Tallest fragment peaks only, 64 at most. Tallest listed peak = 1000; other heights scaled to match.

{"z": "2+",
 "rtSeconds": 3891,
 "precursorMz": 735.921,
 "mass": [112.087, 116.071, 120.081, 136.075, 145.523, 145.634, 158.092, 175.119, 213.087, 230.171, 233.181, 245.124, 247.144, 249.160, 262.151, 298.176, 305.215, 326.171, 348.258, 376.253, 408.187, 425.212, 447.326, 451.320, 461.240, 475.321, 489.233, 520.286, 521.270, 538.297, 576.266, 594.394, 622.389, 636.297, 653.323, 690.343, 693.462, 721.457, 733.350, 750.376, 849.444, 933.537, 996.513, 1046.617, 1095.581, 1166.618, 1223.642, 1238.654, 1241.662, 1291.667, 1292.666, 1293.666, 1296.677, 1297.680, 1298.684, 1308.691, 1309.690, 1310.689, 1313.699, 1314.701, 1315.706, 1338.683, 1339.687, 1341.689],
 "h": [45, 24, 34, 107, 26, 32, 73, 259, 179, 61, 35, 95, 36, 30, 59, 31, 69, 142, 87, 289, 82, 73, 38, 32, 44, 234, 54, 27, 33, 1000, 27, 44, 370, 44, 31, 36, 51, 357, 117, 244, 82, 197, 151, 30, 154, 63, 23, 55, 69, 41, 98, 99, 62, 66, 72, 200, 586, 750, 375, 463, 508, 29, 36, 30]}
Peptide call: (tmtpro)-AVFVPDIYSR - very high, 99%
Molecular formula: C63[13C]7H108N14[15N]2O18
Calculated monoisotopic mass: 1469.8203 Da
Matched intensity: 55%
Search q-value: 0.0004
Protein: E3 UFM1-protein ligase 1 (UFL1, O94874)
Organism: Homo sapiens
Precursor neutral mass: 1469.827 Da
Peak labels: 112.087 -> Imm-R-NH3, 120.081 -> Imm-F, 136.075 -> Imm-Y, 158.092 -> y1-NH3, 175.119 -> y1, 213.087 -> int PD, 245.124 -> y2-NH3, 247.144 -> int VF, 262.151 -> y2, 305.215 -> cleaved tag, 326.171 -> int PDI, 348.258 -> a1, 376.253 -> b1, 408.187 -> y3-NH3, 425.212 -> y3, 447.326 -> a2, 475.321 -> b2, 489.233 -> int PDIY, 520.286 -> y4-H2O, 521.270 -> y4-NH3, 538.297 -> y4, 576.266 -> int PDIYS, 594.394 -> a3, 622.389 -> b3, 636.297 -> y5-NH3, 653.323 -> y5, 693.462 -> a4, 721.457 -> b4, 733.350 -> y6-NH3, 750.376 -> y6, 849.444 -> y7, 933.537 -> b6, 996.513 -> y8, 1046.617 -> b7, 1095.581 -> y9

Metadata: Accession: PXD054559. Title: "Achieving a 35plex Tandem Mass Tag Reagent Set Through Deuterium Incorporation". The sample was obtained from Homo sapiens. Conditions of this sample: material: cells. Digestion enzyme: trypsin. Fragmentation type: HCD.